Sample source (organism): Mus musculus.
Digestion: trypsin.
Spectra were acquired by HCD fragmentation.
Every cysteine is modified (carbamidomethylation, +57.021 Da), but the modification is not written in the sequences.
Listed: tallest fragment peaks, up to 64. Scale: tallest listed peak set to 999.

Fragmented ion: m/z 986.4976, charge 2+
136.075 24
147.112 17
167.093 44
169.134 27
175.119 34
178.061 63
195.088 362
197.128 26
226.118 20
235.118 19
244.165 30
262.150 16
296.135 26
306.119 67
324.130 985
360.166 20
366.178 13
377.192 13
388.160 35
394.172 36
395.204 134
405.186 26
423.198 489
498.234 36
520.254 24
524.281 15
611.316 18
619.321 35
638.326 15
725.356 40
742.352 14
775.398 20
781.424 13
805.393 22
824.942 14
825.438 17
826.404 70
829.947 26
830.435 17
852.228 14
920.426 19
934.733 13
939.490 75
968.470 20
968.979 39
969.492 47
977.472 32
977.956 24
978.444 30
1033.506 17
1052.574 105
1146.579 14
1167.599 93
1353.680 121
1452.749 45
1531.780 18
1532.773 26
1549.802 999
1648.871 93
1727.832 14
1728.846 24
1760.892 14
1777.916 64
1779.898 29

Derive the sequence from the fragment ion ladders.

Charge 2+ and m/z 986.4976 put the neutral mass of the precursor at 1970.981 Da.

y-ion series, C-terminus onward, starting at 19.018 (water plus a proton):
y1 175.119: +156.101 = R
y2 262.150: +87.031 = S
y4 524.281: +262.131 = tentatively V + Y, order unknown
y5 638.326: +114.045 = N
y6 725.356: +87.030 = S
y7 826.404: +101.048 = T
y8 939.490: +113.086 = L/I
y9 1052.574: +113.084 = L/I
y10 1167.599: +115.025 = D
y11 1353.680: +186.081 = W
y12 1452.749: +99.069 = V
y13 1549.802: +97.053 = P
y14 1648.871: +99.069 = V
y15 1777.916: +129.045 = E
MH+ - last y ion: 194.07 = tentatively G + H, order unknown

Reading from the N-terminal end, the b series starts at a proton (1.007):
b2 195.088: +194.081 = tentatively G + H, order unknown
b3 324.130: +129.042 = E
b4 423.198: +99.068 = V
b5 520.254: +97.056 = P
b6 619.321: +99.067 = V
b7 805.393: +186.072 = W
b8 920.426: +115.033 = D
b9 1033.506: +113.080 = L/I

From these steps alone: {194.081}EVPVWDLLTSN{262.131}SR. L = Leu or Ile.

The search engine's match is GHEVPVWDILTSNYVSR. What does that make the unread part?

194.081 Da is GH, whose residues add up to 194.080.
262.131 Da is YV, whose residues add up to 262.132.
The whole peptide comes to 1970.985 Da, against 1970.981 measured.

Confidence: 0.99
Annotation: 175.119 y1+, 262.150 y2+, 524.281 y4+, 638.326 y5+, 725.356 y6+, 826.404 y7+, 939.490 y8+, 1052.574 y9+, 1167.599 y10+, 1353.680 y11+, 1452.749 y12+, 1549.802 y13+, 775.398 y13++, 1648.871 y14+, 824.942 y14++, 1777.916 y15+, 195.088 b2+, 324.130 b3+, 423.198 b4+, 520.254 b5+, 619.321 b6+, 805.393 b7+, 920.426 b8+, 1033.506 b9+, 1531.780 y13-H2O+, 1532.773 y13-NH3+, 1760.892 y15-NH3+, 306.119 b3-H2O+, 405.186 b4-H2O+, 167.093 a2+, 296.135 a3+, 395.204 a4+, 169.134 int VP-CO, 197.128 int VP, 366.178 int HEV, 498.234 int PVWD, 611.316 int PVWDI, 136.075 imm Y, 825.438 y14++ M+1